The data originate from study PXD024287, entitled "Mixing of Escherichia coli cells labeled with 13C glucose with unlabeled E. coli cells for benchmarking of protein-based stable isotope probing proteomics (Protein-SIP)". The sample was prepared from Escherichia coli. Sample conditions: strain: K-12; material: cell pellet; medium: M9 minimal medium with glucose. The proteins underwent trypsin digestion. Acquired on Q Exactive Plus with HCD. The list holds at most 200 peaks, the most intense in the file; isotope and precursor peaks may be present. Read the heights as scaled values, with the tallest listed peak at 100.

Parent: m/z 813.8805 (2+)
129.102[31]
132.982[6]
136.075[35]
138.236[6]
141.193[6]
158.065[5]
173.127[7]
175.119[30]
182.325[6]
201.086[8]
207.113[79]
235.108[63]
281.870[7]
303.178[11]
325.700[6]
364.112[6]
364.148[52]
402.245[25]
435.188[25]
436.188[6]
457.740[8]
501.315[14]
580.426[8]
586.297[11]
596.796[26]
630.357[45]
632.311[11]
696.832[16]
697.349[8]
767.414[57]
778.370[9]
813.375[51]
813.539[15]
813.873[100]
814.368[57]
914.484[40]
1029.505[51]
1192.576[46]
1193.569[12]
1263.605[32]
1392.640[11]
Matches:
- AYEAYDFHEVVQR | 99%
PTMs: none; Intensity explained: 68%; Bonds covered: 12 of 12; From protein: Isoleucine--tRNA ligase (ileS, Q8XA49); Protein positions: 702-714; Precursor neutral mass: 1625.746 Da; Order not fixed by the main ion series: none
Peak identities:
m/z 175.119: y(1)
m/z 303.178: y(2)
m/z 402.245: y(3)
m/z 501.315: y(4)
m/z 630.357: y(5)
m/z 767.414: y(6)
m/z 914.484: y(7)
m/z 457.740: y(7)++
m/z 1029.505: y(8)
m/z 1192.576: y(9)
m/z 596.796: y(9)++
m/z 1263.605: y(10)
m/z 632.311: y(10)++
m/z 1392.640: y(11)
m/z 696.832: y(11)++
m/z 778.370: y(12)++
m/z 235.108: b(2)
m/z 364.148: b(3)
m/z 435.188: b(4)
m/z 207.113: a(2)
m/z 201.086: int. EA
m/z 136.075: immonium Y
m/z 436.188: b(4) isotope
m/z 1193.569: y(9) isotope